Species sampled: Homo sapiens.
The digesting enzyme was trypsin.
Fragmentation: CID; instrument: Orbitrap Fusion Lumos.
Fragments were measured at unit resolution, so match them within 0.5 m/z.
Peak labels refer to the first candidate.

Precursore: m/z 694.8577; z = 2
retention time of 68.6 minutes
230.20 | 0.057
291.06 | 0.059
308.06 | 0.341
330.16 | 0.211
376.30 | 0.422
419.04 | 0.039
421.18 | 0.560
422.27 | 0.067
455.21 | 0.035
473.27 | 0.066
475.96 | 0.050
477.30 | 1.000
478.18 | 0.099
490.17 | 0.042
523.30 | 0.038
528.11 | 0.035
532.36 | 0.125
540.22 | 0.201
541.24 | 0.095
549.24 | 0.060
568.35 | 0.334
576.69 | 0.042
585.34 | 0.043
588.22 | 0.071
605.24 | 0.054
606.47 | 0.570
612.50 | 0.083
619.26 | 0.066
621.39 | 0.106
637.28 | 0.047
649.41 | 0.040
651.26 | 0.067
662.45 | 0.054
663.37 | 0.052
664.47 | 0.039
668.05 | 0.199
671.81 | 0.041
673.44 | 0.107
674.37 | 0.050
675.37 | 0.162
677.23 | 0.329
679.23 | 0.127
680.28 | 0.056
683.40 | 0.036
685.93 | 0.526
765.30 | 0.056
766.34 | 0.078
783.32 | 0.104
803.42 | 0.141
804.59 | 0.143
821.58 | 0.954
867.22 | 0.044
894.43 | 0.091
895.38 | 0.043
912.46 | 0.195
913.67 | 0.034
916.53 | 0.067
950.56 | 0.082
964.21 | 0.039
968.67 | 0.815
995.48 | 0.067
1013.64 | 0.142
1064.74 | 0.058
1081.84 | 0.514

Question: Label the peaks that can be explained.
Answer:
* 376.30 = y1
* 477.30 = y2
* 606.47 = y3
* 821.58 = y5
* 968.67 = y6
* 1081.84 = y7
* 621.39 = y8^2
* 308.06 = b2
* 421.18 = b3
* 568.35 = b4
* 783.32 = b6
* 912.46 = b7
* 1013.64 = b8
* 675.37 = y4-H2O
* 803.42 = y5-H2O
* 804.59 = y5-NH3
* 950.56 = y6-H2O
* 1064.74 = y7-NH3
* 532.36 = y7-H2O^2
* 612.50 = y8-H2O^2
* 679.23 = b5-NH3
* 765.30 = b6-H2O
* 766.34 = b6-NH3
* 894.43 = b7-H2O
* 995.48 = b8-H2O
* 685.93 = prec-H2O^2
* 422.27 = b3+i
* 478.18 = y2+i
* 680.28 = b5-NH3+i

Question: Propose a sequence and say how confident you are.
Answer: FC(+57.02)LFQSETK(+229.16)
Posterior probability: 99%

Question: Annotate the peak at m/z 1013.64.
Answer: mz=1013.64; ion=b8; description=the first 8 residues (FCLFQSET), charge 1+

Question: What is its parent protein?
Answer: Lactotransferrin (LTF, P02788), residues 650 to 658.

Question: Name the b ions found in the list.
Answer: b2, b3, b4, b6, b7 and b8.